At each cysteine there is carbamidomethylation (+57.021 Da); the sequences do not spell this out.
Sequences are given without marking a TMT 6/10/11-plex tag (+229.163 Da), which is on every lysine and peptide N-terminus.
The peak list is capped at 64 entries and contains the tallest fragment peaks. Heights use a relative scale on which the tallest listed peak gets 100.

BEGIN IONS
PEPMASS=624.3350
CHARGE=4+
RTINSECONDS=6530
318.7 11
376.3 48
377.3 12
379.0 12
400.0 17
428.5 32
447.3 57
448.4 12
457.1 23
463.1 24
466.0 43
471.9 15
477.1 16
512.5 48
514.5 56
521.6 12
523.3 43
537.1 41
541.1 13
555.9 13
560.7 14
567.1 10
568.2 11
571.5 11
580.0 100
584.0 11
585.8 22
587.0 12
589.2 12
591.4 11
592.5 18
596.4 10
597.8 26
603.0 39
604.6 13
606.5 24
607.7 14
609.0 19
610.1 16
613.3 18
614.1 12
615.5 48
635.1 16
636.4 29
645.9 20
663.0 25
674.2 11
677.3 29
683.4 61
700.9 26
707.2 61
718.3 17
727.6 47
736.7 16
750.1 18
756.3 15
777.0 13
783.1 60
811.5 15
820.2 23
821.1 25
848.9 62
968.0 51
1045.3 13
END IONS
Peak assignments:
ion	m/z
y1	376.3
y2	447.3
y8^2+	512.5
y10^2+	613.3
y11^2+	663.0
y12^2+	727.6
y13^2+	777.0
b3	514.5
b4	571.5
b6	756.3
b10^2+	585.8
b13^2+	736.7
b16^2+	848.9
b18^2+	968.0
y6^2+ or b7^2+	428.5
b15-H2O^2+ or y14-H2O^2+	811.5
y1 isotope	377.3
y2 isotope	448.4
ID: GQVGGQVSVEVDSAPGTDLAK plus a sodium ion in place of a proton (+21.982 Da), site not determined
Confidence: very likely, 90%
Other possibilities: none
Protein's organism: Homo sapiens
Precursor neutral mass: 2493.311 Da

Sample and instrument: Species sampled: Homo sapiens. The sample: run type: fraction series; material: hiPSC-derived pancreatic endocrine cells and adult pancreatic islets (mixed in TMT pool); extract: basic pH reversed-phase peptide fraction. The protein sample was treated with trypsin for digestion. Fragment spectra were generated by CID and measured on Orbitrap Fusion. Fragment m/z values are accurate only to about 0.5.